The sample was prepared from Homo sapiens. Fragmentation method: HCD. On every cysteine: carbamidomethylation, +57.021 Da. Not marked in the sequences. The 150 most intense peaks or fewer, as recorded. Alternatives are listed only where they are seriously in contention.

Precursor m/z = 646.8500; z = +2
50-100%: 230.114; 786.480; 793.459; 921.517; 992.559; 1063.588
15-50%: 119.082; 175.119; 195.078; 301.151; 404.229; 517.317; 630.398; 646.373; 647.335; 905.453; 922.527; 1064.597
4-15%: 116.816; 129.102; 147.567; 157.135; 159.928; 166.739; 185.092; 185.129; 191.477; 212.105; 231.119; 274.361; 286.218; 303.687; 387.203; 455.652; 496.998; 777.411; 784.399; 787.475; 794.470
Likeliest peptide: TQAAQYLITQR [probable, 90%]
Theoretical neutral mass: 1291.6884 Da | Precursor mass error: -2.3 ppm | Cleavages seen: 8 of 10 | Protein match: RNA-binding protein Nova-1 (NOVA1, P51513) | Stretches of unproven order: T1-Q2, T9-Q10
Fragment matches: 175.119 is y1 | 404.229 is y3 | 517.317 is y4 | 630.398 is y5 | 793.459 is y6 | 921.517 is y7 | 992.559 is y8 | 1063.588 is y9 | 230.114 is b2 | 301.151 is b3 | 387.203 is y3-NH3 | 212.105 is b2-H2O | 231.119 is b2 M+1 | 922.527 is y7 M+1 | 1064.597 is y9 M+1